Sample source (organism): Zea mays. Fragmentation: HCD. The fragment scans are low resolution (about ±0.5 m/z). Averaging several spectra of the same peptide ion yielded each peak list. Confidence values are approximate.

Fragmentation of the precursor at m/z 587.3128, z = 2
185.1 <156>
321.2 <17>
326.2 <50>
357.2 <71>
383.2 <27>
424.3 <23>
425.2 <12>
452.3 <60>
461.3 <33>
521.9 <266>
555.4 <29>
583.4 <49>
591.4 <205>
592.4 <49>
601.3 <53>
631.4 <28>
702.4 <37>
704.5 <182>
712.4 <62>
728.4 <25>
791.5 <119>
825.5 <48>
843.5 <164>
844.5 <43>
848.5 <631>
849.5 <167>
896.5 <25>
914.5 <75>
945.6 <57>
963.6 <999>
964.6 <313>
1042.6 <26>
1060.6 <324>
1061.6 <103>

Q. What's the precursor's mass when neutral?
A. From (m/z − 1.00728) × 2 we get 1172.611 Da.

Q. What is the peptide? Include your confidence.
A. LPDGSLMEIAK
Conf.: high, 99%
Close rivals: -

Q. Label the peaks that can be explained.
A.
m/z 591.4: y5
m/z 704.5: y6
m/z 791.5: y7
m/z 848.5: y8
m/z 963.6: y9
m/z 1060.6: y10
m/z 326.2: b3
m/z 383.2: b4
m/z 583.4: b6
m/z 843.5: b8
m/z 945.6: y9-18
m/z 1042.6: y10-18
m/z 521.9: y10-18(2+)
m/z 452.3: b5-18
m/z 825.5: b8-18
m/z 555.4: a6
m/z 592.4: y5 isotope
m/z 844.5: b8 isotope
m/z 849.5: y8 isotope
m/z 964.6: y9 isotope
m/z 1061.6: y10 isotope